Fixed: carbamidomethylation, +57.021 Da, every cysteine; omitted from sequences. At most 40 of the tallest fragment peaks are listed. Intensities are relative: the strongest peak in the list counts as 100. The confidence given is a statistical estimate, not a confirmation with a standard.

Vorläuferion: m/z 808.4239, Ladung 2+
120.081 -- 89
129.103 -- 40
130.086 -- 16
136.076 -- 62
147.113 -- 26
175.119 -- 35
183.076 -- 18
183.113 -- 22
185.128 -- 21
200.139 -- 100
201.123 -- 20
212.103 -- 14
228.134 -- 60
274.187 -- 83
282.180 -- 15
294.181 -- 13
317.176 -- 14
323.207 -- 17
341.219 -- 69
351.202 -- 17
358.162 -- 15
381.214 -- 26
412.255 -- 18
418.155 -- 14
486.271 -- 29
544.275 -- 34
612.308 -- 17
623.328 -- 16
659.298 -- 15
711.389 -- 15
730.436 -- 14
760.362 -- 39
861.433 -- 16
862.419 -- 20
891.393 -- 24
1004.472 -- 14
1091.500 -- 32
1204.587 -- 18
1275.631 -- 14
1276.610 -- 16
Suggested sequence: NLLALSLMTDYSFK
Probability: 99%
Modifications: none; Explained intensity: 68%; Bond coverage: 12 of 13; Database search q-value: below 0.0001; Protein's organism: Schistosoma mansoni; Neutral mass: 1614.833 Da; Order not fixed by the main ion series: N1-L2
Explained peaks: a2 200.14; imm(F) 120.08; b3 341.22; imm(Y) 136.08; b2 228.13; y1-H2O 129.10; y6 760.36; y4 544.28; y9 1091.50; y3 381.21; y1 147.11; y7 891.39; internal-LS-H2O 183.11; internal-LA 185.13; internal-LS 201.12; b4 412.26; y10 1204.59; b3-H2O 323.21; y1-NH3 130.09; y5 659.30; y11 1275.63; y8 1004.47; y2 294.18

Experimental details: The sample material stems from Schistosoma mansoni. Recorded for this sample: material: male posterior third (back end); time: adult, 45 days after mouse infection; sex: male. Peptides were generated by digestion with trypsin.